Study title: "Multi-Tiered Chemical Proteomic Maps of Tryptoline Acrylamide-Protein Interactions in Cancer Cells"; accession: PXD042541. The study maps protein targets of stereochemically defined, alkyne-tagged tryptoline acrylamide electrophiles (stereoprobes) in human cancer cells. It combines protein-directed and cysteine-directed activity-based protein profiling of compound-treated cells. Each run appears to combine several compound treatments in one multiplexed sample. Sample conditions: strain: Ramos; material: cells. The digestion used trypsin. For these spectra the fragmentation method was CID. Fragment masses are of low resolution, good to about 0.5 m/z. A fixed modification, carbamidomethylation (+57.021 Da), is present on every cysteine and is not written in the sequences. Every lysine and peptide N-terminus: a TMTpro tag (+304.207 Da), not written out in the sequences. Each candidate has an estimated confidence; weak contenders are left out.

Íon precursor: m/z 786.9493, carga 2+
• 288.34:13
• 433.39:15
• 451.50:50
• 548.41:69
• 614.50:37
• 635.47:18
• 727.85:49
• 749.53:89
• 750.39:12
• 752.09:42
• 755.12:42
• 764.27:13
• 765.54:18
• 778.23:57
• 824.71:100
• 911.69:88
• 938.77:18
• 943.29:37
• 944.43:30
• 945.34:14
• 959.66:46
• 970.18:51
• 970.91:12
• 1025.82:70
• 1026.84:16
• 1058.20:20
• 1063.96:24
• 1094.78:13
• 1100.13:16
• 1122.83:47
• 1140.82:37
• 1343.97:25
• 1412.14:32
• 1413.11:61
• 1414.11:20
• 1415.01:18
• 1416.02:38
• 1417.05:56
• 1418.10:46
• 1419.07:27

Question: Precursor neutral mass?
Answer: A neutral mass of 1571.884 Da follows from (m/z − 1.00728) × 2.

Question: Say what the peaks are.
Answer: 433.39 b1, 451.50 y1, 548.41 b2, 614.50 y2, 635.47 b3, 749.53 b4, 750.39 b4 13C, 778.23 parent-18^2, 824.71 y4, 938.77 y5, 959.66 b6, 1025.82 y6, 1026.84 y6 13C, 1094.78 a7, 1122.83 b7, 1140.82 y7

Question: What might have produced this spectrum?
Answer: QDSNPLYK
Match probability: 0.99

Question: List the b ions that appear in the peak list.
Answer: b1, b2, b3, b4, b6 and b7.